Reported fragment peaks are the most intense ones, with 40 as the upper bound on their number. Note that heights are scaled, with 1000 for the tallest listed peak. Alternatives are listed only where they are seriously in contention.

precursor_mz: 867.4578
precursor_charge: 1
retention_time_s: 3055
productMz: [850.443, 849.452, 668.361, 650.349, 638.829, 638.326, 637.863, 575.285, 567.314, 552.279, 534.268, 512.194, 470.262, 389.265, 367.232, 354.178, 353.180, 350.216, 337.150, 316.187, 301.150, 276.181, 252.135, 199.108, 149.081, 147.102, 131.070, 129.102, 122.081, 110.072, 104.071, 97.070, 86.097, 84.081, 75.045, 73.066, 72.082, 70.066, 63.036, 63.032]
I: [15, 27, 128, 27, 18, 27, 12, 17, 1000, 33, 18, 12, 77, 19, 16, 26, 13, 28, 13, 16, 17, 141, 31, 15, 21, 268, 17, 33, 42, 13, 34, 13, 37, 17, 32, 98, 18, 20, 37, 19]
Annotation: 70.066 -> imm P | 86.097 -> imm L/I | 199.108 -> int(TP) | 252.135 -> int(PPG) | 301.150 -> b3 | 316.187 -> y3 | 353.180 -> int(TPPG) | 470.262 -> y5 | 534.268 -> b6-18 | 552.279 -> b6 | 567.314 -> y6 | 650.349 -> y7-18 | 668.361 -> y7 | 849.452 -> prec-18
Potential peptides:
- AQTPPGPSL (secure)
Mods: none; Molecular formula: C38H62N10O13; Calculated monoisotopic mass: 866.4498 Da; Precursor error: +0.9 ppm; Bond coverage: 4 of 8; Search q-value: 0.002; Protein: Serine/arginine repetitive matrix protein 2 (SRRM2, Q9UQ35); Neutral mass: 866.451 Da; Order taken from the database: A1-Q2, P5-G6, P7-L9

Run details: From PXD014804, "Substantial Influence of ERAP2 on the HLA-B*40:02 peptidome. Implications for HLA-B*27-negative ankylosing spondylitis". The analysed material came from Homo sapiens. The sample: strain: HMy2.C1R transfected with HLA-B*40:02; material: B lymphoblastoid cells; extract: HLA class I-bound peptides (W6/32 immunoaffinity, acid elution). Was there a digestion step? No, the peptides were measured without protease treatment. Mass spectrometer Q Exactive, fragmentation HCD.